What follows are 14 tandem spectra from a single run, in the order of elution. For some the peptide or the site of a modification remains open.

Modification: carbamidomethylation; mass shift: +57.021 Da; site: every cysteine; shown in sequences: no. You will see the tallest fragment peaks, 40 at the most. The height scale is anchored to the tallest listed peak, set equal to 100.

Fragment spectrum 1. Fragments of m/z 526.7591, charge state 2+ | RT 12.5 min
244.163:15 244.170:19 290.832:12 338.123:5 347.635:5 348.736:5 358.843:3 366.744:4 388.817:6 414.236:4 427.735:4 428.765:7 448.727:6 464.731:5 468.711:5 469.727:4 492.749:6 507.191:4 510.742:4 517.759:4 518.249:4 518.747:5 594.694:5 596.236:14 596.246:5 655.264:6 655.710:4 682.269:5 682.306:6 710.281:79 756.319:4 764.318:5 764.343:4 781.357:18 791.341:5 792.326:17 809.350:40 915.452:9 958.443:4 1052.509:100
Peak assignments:
m/z 1052.509: prec
m/z 710.281: b7
m/z 809.350: b8
m/z 781.357: a8
m/z 792.326: b8-NH3
m/z 244.163: y2
m/z 915.452: y9
m/z 596.246: b6
m/z 518.747: prec-NH3++ isotope
m/z 791.341: b8-H2O
m/z 518.249: prec-NH3++
m/z 517.759: prec-H2O++
m/z 507.191: b5-H2O
Top candidate: HGDTNANVPK (confidence 90%)
PTMs: none
Monoisotopic mass: 1051.5047 Da
Share of listed intensity explained: 66%
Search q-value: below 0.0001
Species: Caulobacter vibrioides

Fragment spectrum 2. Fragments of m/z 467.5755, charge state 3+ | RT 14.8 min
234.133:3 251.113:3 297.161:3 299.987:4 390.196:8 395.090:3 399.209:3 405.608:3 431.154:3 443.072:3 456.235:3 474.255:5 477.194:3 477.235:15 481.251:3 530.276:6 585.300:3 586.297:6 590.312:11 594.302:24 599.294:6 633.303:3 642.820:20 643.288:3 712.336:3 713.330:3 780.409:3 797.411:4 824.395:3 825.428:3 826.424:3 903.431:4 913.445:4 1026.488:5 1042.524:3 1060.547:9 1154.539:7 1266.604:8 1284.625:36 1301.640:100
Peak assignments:
m/z 1301.640: y12
m/z 1284.625: y12-NH3
m/z 594.302: y11++
m/z 642.820: y12-NH3++
m/z 477.235: y5
m/z 590.312: y6
m/z 390.196: y4
m/z 530.276: y10++
m/z 903.431: y9
m/z 585.300: y11-H2O++
m/z 481.251: b4-NH3
m/z 399.209: internal-NQR
m/z 1042.524: y10-NH3
Top candidate: VNQRPSELSGGEK (confidence 99%)
PTMs: none
Monoisotopic mass: 1399.7056 Da
Share of listed intensity explained: 68%
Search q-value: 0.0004
Species: Caulobacter vibrioides

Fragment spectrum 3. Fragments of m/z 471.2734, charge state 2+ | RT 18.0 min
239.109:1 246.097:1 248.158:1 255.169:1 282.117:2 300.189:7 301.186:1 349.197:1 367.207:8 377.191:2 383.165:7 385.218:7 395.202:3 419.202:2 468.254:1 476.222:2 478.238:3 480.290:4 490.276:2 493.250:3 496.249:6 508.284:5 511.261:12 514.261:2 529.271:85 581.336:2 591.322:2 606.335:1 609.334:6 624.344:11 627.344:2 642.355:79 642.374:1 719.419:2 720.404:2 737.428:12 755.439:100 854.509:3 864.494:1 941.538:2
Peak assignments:
m/z 755.439: y7
m/z 529.271: y5
m/z 642.355: y6
m/z 511.261: y5-H2O
m/z 737.428: y7-H2O
m/z 624.344: y6-H2O
m/z 367.207: y3-H2O
m/z 385.218: y3
m/z 383.165: internal-GSHT
m/z 300.189: b3
m/z 395.202: internal-IGSH
m/z 854.509: y8
m/z 941.538: prec
m/z 282.117: internal-GSH
m/z 248.158: y2
Top candidate: SVLIGSHTK (confidence 99%)
PTMs: none
Monoisotopic mass: 940.5342 Da
Share of listed intensity explained: 85%
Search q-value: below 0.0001
Species: Caulobacter vibrioides

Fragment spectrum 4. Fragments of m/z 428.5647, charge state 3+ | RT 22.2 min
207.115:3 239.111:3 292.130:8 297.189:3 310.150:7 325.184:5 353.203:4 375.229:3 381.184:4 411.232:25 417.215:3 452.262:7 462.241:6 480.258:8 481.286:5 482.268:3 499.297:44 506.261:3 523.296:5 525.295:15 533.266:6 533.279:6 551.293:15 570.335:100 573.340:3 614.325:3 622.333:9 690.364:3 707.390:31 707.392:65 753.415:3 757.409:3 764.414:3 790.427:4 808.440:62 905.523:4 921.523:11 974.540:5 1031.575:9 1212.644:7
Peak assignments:
m/z 570.335: y6
m/z 707.392: y7
m/z 808.440: y8
m/z 499.297: y5
m/z 411.232: y4-NH3
m/z 525.295: y11++
m/z 921.523: y9
m/z 1031.575: y11-H2O
m/z 292.130: b3
m/z 310.150: internal-THA
m/z 452.262: y9-H2O++
m/z 1212.644: y12
m/z 325.184: internal-APGV
m/z 790.427: y8-H2O
m/z 239.111: internal-TH
m/z 207.115: a2
m/z 690.364: y7-NH3
m/z 482.268: y5-NH3
Top candidate: AYGALTHAAPGVR (confidence 99%)
PTMs: none
Monoisotopic mass: 1282.6782 Da
Share of listed intensity explained: 74%
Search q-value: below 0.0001
Species: Caulobacter vibrioides

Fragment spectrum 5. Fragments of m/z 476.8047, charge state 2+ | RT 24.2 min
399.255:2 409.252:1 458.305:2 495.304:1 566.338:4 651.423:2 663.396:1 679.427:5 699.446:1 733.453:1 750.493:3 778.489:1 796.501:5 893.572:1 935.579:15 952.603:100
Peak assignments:
m/z 952.603: prec
m/z 796.501: y7
m/z 679.427: b6
m/z 566.338: b5
m/z 750.493: a7
m/z 651.423: a6
m/z 458.305: y4
m/z 778.489: b7
m/z 495.304: b4
m/z 699.446: y6
Top candidate: RPQLALVR (confidence 90%)
PTMs: none
Monoisotopic mass: 951.5978 Da
Share of listed intensity explained: 85%
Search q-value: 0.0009
Species: Caulobacter vibrioides

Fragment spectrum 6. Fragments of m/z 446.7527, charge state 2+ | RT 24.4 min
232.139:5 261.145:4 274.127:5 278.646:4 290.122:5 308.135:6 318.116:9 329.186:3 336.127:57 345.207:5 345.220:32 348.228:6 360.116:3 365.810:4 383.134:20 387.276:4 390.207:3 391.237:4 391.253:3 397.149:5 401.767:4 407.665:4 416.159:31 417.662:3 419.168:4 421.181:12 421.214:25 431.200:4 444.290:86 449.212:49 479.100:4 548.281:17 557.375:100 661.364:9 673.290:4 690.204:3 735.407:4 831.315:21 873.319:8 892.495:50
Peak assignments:
m/z 557.375: y5
m/z 444.290: y4
m/z 336.127: b3
m/z 892.495: prec
m/z 449.212: b4
m/z 345.220: y3
m/z 421.214: a4
m/z 548.281: b5
m/z 661.364: b6
m/z 318.116: b3-H2O
m/z 308.135: a3
m/z 232.139: y2
m/z 431.200: b4-H2O
m/z 391.237: y7++
Top candidate: (pyro)-QSHLVIGR (confidence 99%)
PTMs: cyclisation to pyroglutamate on the N-terminus
Monoisotopic mass: 891.4927 Da
Share of listed intensity explained: 72%
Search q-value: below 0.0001
Species: Caulobacter vibrioides

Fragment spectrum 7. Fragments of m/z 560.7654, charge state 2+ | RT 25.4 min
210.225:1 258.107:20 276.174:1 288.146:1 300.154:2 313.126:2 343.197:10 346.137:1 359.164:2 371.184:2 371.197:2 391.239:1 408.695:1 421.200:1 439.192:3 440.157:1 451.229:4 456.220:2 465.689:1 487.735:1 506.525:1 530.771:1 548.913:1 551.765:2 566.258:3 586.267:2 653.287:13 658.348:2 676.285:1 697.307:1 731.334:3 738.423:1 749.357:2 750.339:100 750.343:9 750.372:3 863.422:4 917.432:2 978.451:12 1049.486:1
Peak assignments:
m/z 258.107: b2
m/z 343.197: a3
m/z 750.343: y6
m/z 863.422: y7
m/z 551.765: prec-H2O++
m/z 371.197: b3
m/z 487.735: y8-NH3++
Top candidate: EQILEM(ox)EGR (confidence 85%)
PTMs: oxidation on M6
Monoisotopic mass: 1119.5230 Da
Share of listed intensity explained: 21%
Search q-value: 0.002
Species: Caulobacter vibrioides

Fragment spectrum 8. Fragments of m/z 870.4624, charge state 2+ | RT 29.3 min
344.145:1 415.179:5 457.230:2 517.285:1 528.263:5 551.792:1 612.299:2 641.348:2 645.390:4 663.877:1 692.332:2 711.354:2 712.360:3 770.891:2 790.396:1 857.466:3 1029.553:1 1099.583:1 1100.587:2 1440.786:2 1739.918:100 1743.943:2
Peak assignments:
m/z 1739.918: prec
m/z 528.263: b5
m/z 415.179: b4
m/z 645.390: y6
m/z 857.466: y8
m/z 712.360: b14++
m/z 641.348: b6
m/z 1440.786: y14
m/z 1100.587: y11 isotope
m/z 1099.583: y11
Top candidate: AIDDLIAGNPDKAEAVK (confidence 90%)
PTMs: none
Monoisotopic mass: 1738.9101 Da
Share of listed intensity explained: 87%
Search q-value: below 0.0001
Species: Caulobacter vibrioides

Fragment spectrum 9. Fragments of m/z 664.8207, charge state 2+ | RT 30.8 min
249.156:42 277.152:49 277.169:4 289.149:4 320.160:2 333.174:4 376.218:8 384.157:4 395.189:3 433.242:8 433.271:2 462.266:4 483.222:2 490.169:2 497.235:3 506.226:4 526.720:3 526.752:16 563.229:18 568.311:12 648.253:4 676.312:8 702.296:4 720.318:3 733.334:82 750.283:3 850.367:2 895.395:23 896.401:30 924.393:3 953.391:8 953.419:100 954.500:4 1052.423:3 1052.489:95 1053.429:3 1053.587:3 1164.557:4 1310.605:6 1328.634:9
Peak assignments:
m/z 953.419: y9
m/z 1052.489: y10
m/z 733.334: y7
m/z 277.152: b2
m/z 249.156: a2
m/z 896.401: y8
m/z 563.229: y5
m/z 526.752: y10++
m/z 1328.634: prec
m/z 433.242: b4
m/z 676.312: y6
m/z 376.218: b3
m/z 333.174: y3
m/z 320.160: internal-VGY
Top candidate: YLVGYGLDDEGK (confidence 99%)
PTMs: none
Monoisotopic mass: 1327.6296 Da
Share of listed intensity explained: 80%
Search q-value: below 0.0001
Species: Caulobacter vibrioides

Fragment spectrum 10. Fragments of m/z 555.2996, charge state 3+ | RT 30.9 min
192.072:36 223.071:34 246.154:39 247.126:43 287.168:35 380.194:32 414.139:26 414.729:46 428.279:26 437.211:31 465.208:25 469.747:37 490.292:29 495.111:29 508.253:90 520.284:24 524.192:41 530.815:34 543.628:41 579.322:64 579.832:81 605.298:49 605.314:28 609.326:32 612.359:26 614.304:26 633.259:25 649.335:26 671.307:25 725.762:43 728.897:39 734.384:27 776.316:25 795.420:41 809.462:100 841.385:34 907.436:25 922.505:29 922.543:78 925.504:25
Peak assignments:
m/z 809.462: y7
m/z 508.253: b5
m/z 922.543: y8
m/z 605.298: b6
m/z 609.326: y5
m/z 605.314: b12-H2O++
m/z 520.284: y4-H2O
Top candidate: AHAIDPHISIATVYR (confidence 90%)
PTMs: none
Monoisotopic mass: 1662.8842 Da
Share of listed intensity explained: 26%
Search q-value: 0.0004
Species: Caulobacter vibrioides

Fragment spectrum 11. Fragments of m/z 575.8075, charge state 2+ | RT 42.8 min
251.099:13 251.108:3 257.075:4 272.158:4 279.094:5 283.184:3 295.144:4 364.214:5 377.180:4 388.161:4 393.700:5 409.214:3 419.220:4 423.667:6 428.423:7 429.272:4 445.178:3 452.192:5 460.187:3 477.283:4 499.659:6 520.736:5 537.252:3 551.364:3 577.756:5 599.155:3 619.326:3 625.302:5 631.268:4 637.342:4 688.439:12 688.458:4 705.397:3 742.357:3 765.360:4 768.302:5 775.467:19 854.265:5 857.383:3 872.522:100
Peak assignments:
m/z 872.522: y8
m/z 775.467: y7
m/z 251.099: a2
m/z 688.439: y6
m/z 279.094: b2
m/z 445.178: b4-H2O
Top candidate: YDPSLPLAFK (confidence 85%)
PTMs: none
Monoisotopic mass: 1149.6070 Da
Share of listed intensity explained: 52%
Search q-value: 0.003
Species: Caulobacter vibrioides

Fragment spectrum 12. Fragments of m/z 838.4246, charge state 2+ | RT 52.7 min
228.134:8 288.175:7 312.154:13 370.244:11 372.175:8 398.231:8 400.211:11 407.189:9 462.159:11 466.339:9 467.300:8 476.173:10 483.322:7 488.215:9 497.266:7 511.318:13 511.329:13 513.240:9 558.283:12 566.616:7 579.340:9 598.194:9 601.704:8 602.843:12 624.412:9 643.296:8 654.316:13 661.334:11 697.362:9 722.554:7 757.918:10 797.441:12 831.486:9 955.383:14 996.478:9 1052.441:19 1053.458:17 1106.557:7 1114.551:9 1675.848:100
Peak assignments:
m/z 1675.848: prec
m/z 1052.441: y9
m/z 955.383: y8
m/z 511.329: b6
m/z 624.412: b7
Top candidate: IGLGGLLPSDCDVFGR (confidence 60%)

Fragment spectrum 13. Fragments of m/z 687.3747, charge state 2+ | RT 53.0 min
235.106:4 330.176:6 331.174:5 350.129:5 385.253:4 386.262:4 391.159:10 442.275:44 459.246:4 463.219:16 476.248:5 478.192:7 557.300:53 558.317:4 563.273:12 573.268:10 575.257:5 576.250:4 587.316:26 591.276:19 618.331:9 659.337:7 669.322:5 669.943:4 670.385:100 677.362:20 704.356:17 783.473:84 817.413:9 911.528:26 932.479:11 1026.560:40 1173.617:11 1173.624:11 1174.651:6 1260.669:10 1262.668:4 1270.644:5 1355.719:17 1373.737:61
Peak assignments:
m/z 670.385: y6
m/z 783.473: y7
m/z 1373.737: prec
m/z 557.300: y5
m/z 442.275: y4
m/z 1026.560: y9
m/z 587.316: y10++
m/z 911.528: y8
m/z 591.276: b5
m/z 704.356: b6
m/z 463.219: b4
m/z 932.479: b8
m/z 1173.624: y10
m/z 573.268: b5-H2O
m/z 1260.669: y11
m/z 391.159: internal-FDQ
m/z 478.192: internal-SFDQ
m/z 330.176: b3-H2O
m/z 385.253: y3
m/z 235.106: internal-SF
Top candidate: LSFDQLLDGPIR (confidence 99%)
PTMs: none
Monoisotopic mass: 1372.7351 Da
Share of listed intensity explained: 79%
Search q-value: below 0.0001
Species: Caulobacter vibrioides

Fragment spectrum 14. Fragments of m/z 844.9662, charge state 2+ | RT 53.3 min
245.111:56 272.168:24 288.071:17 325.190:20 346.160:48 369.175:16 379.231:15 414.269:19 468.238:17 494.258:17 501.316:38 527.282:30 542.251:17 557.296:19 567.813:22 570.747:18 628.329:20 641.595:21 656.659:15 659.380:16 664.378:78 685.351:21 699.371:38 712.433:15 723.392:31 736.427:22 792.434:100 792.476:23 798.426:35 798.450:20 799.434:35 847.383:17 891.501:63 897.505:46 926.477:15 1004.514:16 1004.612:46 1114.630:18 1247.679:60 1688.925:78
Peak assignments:
m/z 792.434: y7
m/z 664.378: y5
m/z 1688.925: prec
m/z 891.501: y8
m/z 1247.679: y11
m/z 897.505: b9
m/z 501.316: y4
m/z 798.426: b8
m/z 799.434: b8 isotope
m/z 685.351: b7
m/z 325.190: b4-H2O
m/z 557.296: b6
Top candidate: VATAVDQLVGAYLNVR (confidence 90%)
PTMs: none
Monoisotopic mass: 1687.9257 Da
Share of listed intensity explained: 48%
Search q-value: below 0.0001
Species: Caulobacter vibrioides

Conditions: Sample origin: Caulobacter vibrioides NA1000. Conditions of this sample: strain: NA1000; medium: PYE. Proteolysis: trypsin. Spectra from timsTOF Pro.